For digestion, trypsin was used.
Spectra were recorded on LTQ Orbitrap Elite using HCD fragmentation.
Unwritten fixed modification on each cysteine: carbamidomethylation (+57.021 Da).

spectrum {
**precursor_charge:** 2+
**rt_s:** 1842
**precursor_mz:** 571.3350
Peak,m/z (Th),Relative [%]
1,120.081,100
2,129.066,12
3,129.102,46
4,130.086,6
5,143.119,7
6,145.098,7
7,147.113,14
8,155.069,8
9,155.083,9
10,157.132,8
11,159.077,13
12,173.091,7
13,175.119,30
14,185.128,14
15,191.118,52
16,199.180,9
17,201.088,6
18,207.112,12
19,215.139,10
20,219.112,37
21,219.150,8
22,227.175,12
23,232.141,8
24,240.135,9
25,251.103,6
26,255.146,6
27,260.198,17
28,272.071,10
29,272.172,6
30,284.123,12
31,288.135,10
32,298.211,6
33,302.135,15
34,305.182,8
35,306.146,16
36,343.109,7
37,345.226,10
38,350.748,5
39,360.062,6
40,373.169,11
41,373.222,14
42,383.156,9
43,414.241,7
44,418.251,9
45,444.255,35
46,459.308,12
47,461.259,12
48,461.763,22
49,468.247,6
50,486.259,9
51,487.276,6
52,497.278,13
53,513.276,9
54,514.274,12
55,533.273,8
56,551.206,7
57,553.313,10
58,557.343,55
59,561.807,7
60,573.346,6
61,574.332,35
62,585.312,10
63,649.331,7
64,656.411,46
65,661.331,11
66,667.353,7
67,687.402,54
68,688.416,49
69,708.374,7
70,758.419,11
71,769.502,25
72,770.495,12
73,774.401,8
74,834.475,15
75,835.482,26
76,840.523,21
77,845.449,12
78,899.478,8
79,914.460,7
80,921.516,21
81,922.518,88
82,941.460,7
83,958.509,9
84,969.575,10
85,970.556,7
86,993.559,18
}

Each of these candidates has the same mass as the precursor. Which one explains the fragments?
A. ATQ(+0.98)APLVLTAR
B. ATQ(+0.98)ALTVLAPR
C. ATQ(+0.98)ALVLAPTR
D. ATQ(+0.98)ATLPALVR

It's C: ATQ(+0.98)ALVLAPTR.

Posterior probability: 98%
Fragment matches:
y1	175.119
y3	373.222
y4	444.255
y5	557.343
y6	656.411
y7	769.502
y8	840.523
y9	969.575
b2	173.091
b3	302.135
b4	373.169
b5	486.259
b2-H2O	155.083
b3-H2O	284.123
b5-H2O	468.247
a2	145.098